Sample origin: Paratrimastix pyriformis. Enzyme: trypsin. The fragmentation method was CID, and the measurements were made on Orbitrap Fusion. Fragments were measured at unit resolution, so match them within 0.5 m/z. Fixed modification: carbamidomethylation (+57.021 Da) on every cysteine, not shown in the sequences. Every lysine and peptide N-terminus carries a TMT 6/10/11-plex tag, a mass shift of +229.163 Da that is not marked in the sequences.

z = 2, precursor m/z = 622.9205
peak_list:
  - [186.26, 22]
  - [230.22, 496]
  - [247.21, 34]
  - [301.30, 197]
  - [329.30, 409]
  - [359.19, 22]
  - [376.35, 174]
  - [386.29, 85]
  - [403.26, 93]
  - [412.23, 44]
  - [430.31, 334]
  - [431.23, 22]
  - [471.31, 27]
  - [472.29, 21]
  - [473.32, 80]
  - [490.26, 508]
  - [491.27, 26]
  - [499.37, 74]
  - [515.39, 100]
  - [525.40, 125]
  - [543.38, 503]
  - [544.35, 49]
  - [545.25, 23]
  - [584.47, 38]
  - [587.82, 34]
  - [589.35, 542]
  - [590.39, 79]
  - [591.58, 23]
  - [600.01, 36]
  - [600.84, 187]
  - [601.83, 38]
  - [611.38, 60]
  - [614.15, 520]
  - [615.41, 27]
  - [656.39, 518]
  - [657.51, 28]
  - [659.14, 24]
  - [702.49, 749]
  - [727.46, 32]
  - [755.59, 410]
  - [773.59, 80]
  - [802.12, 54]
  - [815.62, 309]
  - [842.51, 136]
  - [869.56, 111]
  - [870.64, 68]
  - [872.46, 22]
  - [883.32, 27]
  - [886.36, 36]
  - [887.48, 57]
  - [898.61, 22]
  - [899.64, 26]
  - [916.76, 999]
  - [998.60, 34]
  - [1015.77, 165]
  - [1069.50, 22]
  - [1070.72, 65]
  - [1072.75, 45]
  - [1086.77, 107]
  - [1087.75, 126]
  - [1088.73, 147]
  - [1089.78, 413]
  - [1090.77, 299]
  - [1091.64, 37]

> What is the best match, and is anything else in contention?
VTILVNK (prob. 99%)

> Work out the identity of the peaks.
301.30: a_1, 329.30: b_1, 359.19: y_1-NH3, 376.35: y_1, 412.23: b_2-H2O, 430.31: b_2, 431.23: b_2 iso1, 473.32: y_2-NH3, 490.26: y_2, 491.27: y_2 iso1, 515.39: a_3, 525.40: b_3-H2O, 543.38: b_3, 544.35: b_3 iso1, 589.35: y_3, 590.39: y_3 iso1, 614.15: precursor-H2O++, 656.39: b_4, 657.51: b_4 iso1, 702.49: y_4, 755.59: b_5, 815.62: y_5, 869.56: b_6, 870.64: b_6 iso1, 898.61: y_6-H2O, 899.64: y_6-NH3, 916.76: y_6

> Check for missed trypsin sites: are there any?
Count: 0.

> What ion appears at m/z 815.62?
That peak, m/z 815.62, is y_5: the last 5 residues (ILVNK), charge 1+.

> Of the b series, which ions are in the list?
b1, b2, b3, b4, b5 and b6.